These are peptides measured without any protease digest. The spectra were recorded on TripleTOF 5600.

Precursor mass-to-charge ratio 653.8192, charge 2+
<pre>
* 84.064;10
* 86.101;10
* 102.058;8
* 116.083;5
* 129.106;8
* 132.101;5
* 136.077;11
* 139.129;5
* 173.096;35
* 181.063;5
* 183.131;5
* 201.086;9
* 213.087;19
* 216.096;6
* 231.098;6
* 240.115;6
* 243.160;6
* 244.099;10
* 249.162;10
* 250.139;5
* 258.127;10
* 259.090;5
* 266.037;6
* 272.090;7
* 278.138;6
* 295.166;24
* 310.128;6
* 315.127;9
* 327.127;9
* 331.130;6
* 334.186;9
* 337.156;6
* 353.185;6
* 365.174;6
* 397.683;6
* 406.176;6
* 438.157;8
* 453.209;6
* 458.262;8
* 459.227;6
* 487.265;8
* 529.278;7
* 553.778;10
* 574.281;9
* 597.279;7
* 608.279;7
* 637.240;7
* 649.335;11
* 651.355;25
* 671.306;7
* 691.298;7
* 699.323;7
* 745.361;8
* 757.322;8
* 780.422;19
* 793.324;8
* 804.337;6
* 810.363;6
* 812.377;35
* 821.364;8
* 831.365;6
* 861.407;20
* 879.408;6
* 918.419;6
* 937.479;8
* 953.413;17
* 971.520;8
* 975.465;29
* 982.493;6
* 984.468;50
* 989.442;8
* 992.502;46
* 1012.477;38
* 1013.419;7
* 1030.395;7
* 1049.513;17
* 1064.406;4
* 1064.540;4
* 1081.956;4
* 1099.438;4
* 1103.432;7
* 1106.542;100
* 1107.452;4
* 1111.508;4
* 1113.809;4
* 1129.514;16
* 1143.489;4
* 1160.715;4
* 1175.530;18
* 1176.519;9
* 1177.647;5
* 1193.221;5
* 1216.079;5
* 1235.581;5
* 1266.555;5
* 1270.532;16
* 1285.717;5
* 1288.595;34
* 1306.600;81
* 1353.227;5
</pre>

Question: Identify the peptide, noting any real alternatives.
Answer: AEGGPDERSLYI, 99%

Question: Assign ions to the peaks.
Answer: 132.101 is y1 | 295.166 is y2 | 780.422 is y6 | 992.502 is y8 | 1049.513 is y9 | 1106.542 is y10 | 553.778 is y10++ | 1235.581 is y11 | 201.086 is b2 | 315.127 is b4 | 1012.477 is b10 | 1175.530 is b11 | 975.465 is y8-NH3 | 984.468 is a10 | 327.127 is int(GGPD) | 136.077 is imm Y

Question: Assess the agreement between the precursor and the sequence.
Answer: The error is +2.9 ppm relative to the theoretical m/z of 653.8173.

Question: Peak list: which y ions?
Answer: y1, y2, y6, y8, y9, y10 and y11.